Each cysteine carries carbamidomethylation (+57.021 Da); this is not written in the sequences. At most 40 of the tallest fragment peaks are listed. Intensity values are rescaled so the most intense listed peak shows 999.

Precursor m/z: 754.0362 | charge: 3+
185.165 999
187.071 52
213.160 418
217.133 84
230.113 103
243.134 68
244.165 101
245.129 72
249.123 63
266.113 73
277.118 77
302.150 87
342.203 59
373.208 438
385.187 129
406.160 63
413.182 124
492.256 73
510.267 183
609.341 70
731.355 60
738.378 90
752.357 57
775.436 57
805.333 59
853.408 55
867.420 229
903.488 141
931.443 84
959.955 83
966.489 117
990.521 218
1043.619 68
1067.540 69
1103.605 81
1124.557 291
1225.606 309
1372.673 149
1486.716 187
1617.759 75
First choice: VIEGPFMNFTGTVEEVHPEK (prob. 99%)
PTMs: none
Molecular formula: C102H154N24O32S
Theoretical neutral mass: 2259.0882 Da
Mass error: -0.6 ppm
Taxon: Aquifex aeolicus
Measured neutral mass: 2259.087 Da
Order not fixed by the main ion series: V1-I2, P5-F6, P18-K20
What each peak is: 185.165 a2; 187.071 internal EG; 213.160 b2; 217.133 internal PF-CO; 243.134 internal IE; 245.129 internal PF; 249.123 internal FT; 302.150 internal GPF; 342.203 b3; 373.208 y3; 492.256 y4-H2O; 510.267 y4; 609.341 y5; 738.378 y6; 867.420 y7; 931.443 y16^2; 959.955 y17^2; 966.489 y8; 1067.540 y9; 1124.557 y10; 1225.606 y11; 1372.673 y12; 1486.716 y13; 1617.759 y14

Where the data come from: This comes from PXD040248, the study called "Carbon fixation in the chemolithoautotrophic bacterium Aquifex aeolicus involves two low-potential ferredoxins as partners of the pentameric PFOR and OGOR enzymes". The specimen is from Aquifex aeolicus. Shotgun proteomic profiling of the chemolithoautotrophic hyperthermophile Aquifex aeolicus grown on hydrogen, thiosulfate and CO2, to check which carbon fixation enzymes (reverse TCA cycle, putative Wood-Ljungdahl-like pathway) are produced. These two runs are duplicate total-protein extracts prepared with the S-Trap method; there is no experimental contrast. Recorded for this sample: strain: VF5; material: cells; medium: SME mineral medium with thiosulfate under H2/CO2; time: late exponential phase; extract: total protein extract (5% SDS), S-Trap digestion. Proteins were subjected to digestion with trypsin. The measurements used Q Exactive as the mass spectrometer and HCD for fragmentation.